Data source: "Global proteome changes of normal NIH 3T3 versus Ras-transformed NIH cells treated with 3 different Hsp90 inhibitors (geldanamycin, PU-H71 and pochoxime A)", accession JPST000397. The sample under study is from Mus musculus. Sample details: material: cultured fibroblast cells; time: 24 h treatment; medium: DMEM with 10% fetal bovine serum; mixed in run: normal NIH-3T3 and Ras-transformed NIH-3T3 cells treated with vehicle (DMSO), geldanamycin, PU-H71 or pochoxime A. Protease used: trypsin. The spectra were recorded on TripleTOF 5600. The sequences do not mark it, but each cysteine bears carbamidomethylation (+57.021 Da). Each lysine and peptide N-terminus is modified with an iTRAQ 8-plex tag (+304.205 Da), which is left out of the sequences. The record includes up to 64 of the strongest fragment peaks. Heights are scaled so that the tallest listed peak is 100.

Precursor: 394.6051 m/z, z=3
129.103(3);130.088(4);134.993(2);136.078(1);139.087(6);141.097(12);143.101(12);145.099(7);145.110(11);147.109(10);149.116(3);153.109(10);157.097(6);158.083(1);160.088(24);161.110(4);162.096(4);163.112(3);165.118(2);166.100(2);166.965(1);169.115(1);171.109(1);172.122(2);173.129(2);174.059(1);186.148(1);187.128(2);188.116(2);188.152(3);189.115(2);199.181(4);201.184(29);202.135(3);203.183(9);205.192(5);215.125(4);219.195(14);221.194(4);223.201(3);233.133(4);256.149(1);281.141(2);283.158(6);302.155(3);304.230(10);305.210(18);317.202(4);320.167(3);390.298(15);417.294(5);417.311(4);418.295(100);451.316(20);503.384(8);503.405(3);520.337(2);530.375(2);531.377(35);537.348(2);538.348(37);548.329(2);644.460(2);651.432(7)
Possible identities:
- LIILHLR (confidence 75%)
Matched peaks: 305.210 = cleaved tag, 390.298 = a1, 418.295 = b1, 503.384 = a2, 520.337 = y4-H2O, 531.377 = b2, 538.348 = y4, 644.460 = b3, 651.432 = y5